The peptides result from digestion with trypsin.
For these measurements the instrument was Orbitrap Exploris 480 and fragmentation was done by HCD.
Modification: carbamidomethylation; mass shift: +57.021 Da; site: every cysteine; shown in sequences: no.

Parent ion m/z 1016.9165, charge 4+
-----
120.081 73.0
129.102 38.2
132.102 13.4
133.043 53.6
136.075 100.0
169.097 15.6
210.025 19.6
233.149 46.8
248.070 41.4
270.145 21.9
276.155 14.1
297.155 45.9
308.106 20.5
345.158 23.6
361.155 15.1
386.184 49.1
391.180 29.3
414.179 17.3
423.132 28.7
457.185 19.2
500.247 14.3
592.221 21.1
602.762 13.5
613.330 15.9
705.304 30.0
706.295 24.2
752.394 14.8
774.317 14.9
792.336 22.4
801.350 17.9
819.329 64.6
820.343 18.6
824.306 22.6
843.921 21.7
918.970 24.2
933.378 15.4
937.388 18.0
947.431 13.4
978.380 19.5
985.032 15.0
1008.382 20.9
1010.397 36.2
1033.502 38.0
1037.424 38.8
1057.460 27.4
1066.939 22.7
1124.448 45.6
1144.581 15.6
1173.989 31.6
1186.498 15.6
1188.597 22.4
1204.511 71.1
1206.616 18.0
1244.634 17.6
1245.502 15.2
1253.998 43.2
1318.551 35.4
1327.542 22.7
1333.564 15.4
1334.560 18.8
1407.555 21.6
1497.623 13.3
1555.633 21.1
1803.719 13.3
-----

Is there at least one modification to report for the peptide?
No.

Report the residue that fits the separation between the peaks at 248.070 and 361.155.
The residue matching the gap of 113.085 is leucine or isoleucine (L/I), residue mass 113.084.

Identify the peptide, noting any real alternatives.
SCICALSYPAQCFCVDITDFCYEPCKPSEDDKE
Confidence: 0.99
Runners-up: none close

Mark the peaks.
276.155 is y2, 391.180 is y3, 819.329 is y7, 947.431 is y8, 1204.511 is y10, 602.762 is y10^2+, 1333.564 is y11, 1803.719 is y14, 1010.397 is y16^2+, 1066.939 is y17^2+, 1124.448 is y18^2+, 1173.989 is y19^2+, 1253.998 is y20^2+, 1327.542 is y21^2+, 1407.555 is y22^2+, 1555.633 is y25^2+, 1037.424 is y25^3+, 248.070 is b2, 361.155 is b3, 592.221 is b5, 705.304 is b6, 792.336 is b7, 1186.498 is y10-18, 1245.502 is y20-17^2+, 1318.551 is y21-18^2+, 774.317 is b7-18, 937.388 is b8-18, 169.097 is int. PA, 297.155 is int. PAQ, 308.106 is int. CF, 345.158 is int. ICA, 386.184 is int. PCK, 423.132 is int. DFC, 457.185 is int. PAQC, 120.081 is imm(F), 133.043 is imm(C(cam)), 136.075 is imm(Y), 1334.560 is y11 isotope

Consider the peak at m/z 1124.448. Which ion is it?
m/z 1124.448 is assigned as y18^2+, that is, the last 18 residues (DITDFCYEPCKPSEDDKE), charge 2+.

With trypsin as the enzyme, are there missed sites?
1, namely after K32.

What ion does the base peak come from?
That peak, m/z 136.075, is imm(Y): the immonium ion of tyrosine.